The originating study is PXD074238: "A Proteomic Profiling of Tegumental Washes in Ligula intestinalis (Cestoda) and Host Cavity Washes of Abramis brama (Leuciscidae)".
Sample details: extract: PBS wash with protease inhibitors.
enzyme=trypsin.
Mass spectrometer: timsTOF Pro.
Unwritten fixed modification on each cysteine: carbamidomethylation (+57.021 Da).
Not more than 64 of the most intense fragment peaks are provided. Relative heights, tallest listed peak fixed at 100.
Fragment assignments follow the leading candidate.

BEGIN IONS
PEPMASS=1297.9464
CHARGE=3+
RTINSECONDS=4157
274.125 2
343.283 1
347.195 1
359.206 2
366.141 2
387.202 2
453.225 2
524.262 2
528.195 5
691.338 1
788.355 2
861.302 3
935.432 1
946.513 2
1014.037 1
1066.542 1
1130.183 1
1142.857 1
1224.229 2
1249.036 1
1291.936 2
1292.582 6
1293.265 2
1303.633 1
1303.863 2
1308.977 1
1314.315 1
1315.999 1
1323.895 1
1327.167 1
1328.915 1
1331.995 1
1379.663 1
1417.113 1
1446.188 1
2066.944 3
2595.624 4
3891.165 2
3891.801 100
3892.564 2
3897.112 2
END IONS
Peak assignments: b4 = 387.202, y3 = 453.225, y4 = 524.262, p-18(3+) = 1291.936, y19 = 2066.944, p = 3891.801
Putative peptide: MAAISQSNVNLVGSHCGVSIGEDGPSQMALEDLAMFR
Confidence: 0.60
Not ruled out: something else, 0.40
Measured neutral mass: 3890.817 Da